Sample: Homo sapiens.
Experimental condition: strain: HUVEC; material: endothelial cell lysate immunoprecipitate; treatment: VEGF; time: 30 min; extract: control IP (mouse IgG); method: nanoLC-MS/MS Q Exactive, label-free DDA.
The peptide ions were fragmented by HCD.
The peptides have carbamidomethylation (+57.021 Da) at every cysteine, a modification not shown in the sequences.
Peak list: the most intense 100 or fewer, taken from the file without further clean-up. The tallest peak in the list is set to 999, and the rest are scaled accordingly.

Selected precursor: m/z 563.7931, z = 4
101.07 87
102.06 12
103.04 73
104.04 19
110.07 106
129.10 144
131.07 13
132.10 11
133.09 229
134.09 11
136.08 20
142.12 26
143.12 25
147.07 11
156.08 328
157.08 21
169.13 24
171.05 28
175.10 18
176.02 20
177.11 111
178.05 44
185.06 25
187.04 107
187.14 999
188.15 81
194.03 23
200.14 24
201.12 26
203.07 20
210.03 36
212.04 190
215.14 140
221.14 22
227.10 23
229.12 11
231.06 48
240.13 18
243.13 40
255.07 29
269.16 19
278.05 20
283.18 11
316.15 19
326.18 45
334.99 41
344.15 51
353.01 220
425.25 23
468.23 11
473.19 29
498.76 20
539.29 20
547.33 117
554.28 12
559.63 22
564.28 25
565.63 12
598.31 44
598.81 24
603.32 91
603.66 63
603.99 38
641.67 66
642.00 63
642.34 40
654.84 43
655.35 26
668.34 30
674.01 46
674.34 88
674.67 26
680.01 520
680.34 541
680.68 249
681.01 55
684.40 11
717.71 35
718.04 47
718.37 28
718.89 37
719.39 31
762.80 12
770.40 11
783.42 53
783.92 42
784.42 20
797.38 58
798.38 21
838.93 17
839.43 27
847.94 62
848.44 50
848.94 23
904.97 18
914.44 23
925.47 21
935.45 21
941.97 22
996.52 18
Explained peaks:
187.14 → a2
680.34 → y18³⁺ M+1
680.01 → y18³⁺
156.08 → y1
680.68 → y18³⁺ M+2
215.14 → b2
110.07 → immonium H
603.32 → y16³⁺
101.07 → immonium Q
188.15 → a2 M+1
641.67 → y17³⁺
603.66 → y16³⁺ M+1
642.00 → y17³⁺ M+1
847.94 → y15²⁺
797.38 → y7
681.01 → y18³⁺ M+3
783.42 → y14²⁺
344.15 → int(IDD)
848.44 → y15²⁺ M+1
231.06 → int(DD)
718.04 → y19³⁺ M+1
326.18 → y3
598.31 → y11²⁺
654.84 → y12²⁺
783.92 → y14²⁺ M+1
243.13 → int(LE)
642.34 → y17³⁺ M+2
603.99 → y16³⁺ M+2
718.89 → y13²⁺
717.71 → y19³⁺
719.39 → y13²⁺ M+1
668.34 → y6
473.19 → int(DDLE)
718.37 → y19³⁺ M+2
839.43 → y15-NH3²⁺
655.35 → y12²⁺ M+1
201.12 → int(ID-CO)
598.81 → y11²⁺ M+1
200.14 → int(AK)
425.25 → y4
848.94 → y15²⁺ M+2
914.44 → b16²⁺
925.47 → y8
157.08 → y1 M+1
798.38 → y7 M+1
203.07 → int(DD-CO)
539.29 → y5
784.42 → y14²⁺ M+2
498.76 → y9²⁺
269.16 → y2
996.52 → y9
838.93 → y15-H2O²⁺
102.06 → immonium E
554.28 → y10-NH3²⁺
565.63 → y15³⁺
229.12 → int(ID)
Assignment: TIDDLEEKLAQAKEENVGLH (confidence 99%)
Chemical formula: C96H158N26O36
Calculated monoisotopic mass: 2251.1332 Da
Error: +4.5 ppm
Explained intensity: 70%
Bonds covered: 18 of 19
Protein match: Tropomyosin alpha-4 chain (TPM4, P67936)
Location: 216-235
Order not fixed by the main ion series: A10-Q11